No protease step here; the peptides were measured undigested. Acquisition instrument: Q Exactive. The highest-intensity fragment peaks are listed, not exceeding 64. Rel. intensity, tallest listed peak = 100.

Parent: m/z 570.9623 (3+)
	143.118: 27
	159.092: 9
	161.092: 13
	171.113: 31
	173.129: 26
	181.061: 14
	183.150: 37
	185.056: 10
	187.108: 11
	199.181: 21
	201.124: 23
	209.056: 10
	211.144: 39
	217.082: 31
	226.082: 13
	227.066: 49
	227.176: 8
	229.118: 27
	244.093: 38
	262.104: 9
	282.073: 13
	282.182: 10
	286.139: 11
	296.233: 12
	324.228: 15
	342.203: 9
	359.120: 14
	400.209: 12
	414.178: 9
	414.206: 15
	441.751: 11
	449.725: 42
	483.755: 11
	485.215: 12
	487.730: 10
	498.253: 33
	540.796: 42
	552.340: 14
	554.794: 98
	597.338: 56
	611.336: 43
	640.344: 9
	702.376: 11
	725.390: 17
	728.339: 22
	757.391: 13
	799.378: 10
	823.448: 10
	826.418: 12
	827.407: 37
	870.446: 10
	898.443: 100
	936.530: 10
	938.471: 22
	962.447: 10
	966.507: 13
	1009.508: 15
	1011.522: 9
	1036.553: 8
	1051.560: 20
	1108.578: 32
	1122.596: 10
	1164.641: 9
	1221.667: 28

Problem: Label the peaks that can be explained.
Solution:
a2 143.118
b2 171.113
internal-PL-CO 183.150
internal-LI-CO 199.181
internal-ID-CO 201.124
internal-PL 211.144
internal-LI 227.176
internal-ID 229.118
y2-H2O 244.093
y2 262.104
internal-APL 282.182
b3 286.139
internal-PLI 324.228
internal-IID 342.203
y3-H2O 359.120
internal-EFH 414.178
b7^2 414.206
b8^2 449.725
internal-EFHA 485.215
b9^2 498.253
internal-PLIID 552.340
b10^2 554.794
b11^2 611.336
b13^2 725.390
b7 827.407
a8 870.446
b8 898.443
b10 1108.578
b11 1221.667

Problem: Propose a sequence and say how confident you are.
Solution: VADKEFHAPLIIDEN (high)

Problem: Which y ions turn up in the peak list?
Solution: y2.